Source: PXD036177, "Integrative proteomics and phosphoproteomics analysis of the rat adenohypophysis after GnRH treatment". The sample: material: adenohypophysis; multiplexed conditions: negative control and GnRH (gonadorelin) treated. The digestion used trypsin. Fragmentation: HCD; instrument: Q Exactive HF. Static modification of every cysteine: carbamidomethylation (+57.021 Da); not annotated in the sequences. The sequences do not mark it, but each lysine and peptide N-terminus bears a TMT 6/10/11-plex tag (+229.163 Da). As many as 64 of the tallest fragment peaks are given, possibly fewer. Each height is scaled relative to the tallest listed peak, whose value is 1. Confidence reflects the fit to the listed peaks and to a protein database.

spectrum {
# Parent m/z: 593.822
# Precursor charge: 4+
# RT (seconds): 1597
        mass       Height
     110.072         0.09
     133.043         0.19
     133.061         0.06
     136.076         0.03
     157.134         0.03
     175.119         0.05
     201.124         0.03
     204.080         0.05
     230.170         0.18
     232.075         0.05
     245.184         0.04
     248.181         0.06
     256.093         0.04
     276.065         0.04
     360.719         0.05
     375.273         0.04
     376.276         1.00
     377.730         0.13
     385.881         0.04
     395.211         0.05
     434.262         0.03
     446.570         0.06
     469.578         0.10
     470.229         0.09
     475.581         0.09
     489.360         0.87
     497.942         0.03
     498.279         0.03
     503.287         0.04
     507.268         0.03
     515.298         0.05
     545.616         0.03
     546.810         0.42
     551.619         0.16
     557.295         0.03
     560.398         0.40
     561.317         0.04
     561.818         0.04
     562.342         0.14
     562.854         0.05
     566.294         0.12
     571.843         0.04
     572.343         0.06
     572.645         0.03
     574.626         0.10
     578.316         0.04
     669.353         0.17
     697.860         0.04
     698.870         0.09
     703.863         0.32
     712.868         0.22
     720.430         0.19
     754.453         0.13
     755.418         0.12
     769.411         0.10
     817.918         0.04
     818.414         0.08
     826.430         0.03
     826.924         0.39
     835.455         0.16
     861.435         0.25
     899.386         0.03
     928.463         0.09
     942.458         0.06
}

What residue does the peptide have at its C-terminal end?
That is lysine (K).

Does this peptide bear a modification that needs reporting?
Negative.

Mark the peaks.
y1	376.276
y2	489.360
y2(2+)	245.184
y3	560.398
y4	720.430
y4(2+)	360.719
y5	835.455
b4	754.453
b4(2+)	377.730
b8(3+)	395.211
b10(2+)	669.353
b10(3+)	446.570
b11(2+)	712.868
b11(3+)	475.581
b12(2+)	769.411
b13(2+)	826.924
b13(3+)	551.619
b15(2+)	942.458
b11-H2O(2+)	703.863
b13-H2O(2+)	817.918
int(SL)	201.124
int(CA-CO)	204.080
int(CA)	232.075
int(DC)	276.065
C(cam) immonium	133.043
whole tag	230.170

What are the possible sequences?
RRPDAPTCPGSLDCALK
Chance of being right: 99%